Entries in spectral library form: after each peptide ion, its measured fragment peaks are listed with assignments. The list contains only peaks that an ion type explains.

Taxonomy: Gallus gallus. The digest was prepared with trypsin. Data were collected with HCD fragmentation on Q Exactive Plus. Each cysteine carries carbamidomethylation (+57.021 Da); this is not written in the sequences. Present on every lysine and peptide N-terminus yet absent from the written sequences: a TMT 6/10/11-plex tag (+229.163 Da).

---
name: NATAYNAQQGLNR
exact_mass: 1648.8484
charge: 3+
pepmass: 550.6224
mz: [101.071,112.088,136.076,158.093,175.118,230.170,272.136,289.162,344.214,402.250,415.251,459.264,516.298,569.325,587.331,698.362,715.379,750.399,769.391,786.427,864.443,883.436,900.468]
h: [11,7,97,19,48,81,11,8,10,9,14,35,40,16,100,10,30,29,7,19,16,8,12]
label: ["imm(Q)","imm(R-NH3)","imm(Y)","y1-NH3","y1","tag ion","y2-NH3","y2","b1","y3","b2","y4","b3","b4-H2O","b4","y6-NH3","y6","b5","y7-NH3","y7","b6","y8-NH3","y8"]
Estimated confidence: near certain

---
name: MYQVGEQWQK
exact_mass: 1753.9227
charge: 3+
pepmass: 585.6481
mz: [101.071,102.055,136.075,157.096,159.076,159.091,187.071,230.170,240.096,244.156,258.108,286.137,292.127,297.120,315.128,333.214,361.210,376.275,486.325,487.307,496.275,504.333,524.273,624.337,652.331,673.382,690.412,723.407,751.400,791.396,801.439,808.419,818.465,909.468,937.464,1065.525]
h: [21,16,6,2,6,68,28,46,7,6,4,3,3,5,3,5,28,85,7,36,7,69,36,14,100,2,42,10,35,2,10,35,4,13,26,18]
label: ["imm(Q)","imm(E)","imm(Y)","internal VG","internal GE-CO","imm(W)","internal GE","tag ion","internal EQ-H2O","y2-NH3 2+","internal EQ","internal VGE","internal YQ","internal GEQ-H2O","internal GEQ","a1","b1","y1","y2-H2O","y2-NH3","a2","y2","b2","a3","b3","y3-NH3","y3","a4","b4","b5-NH3","y4-NH3","b5","y4","a6","b6","b7"]
Estimated confidence: near certain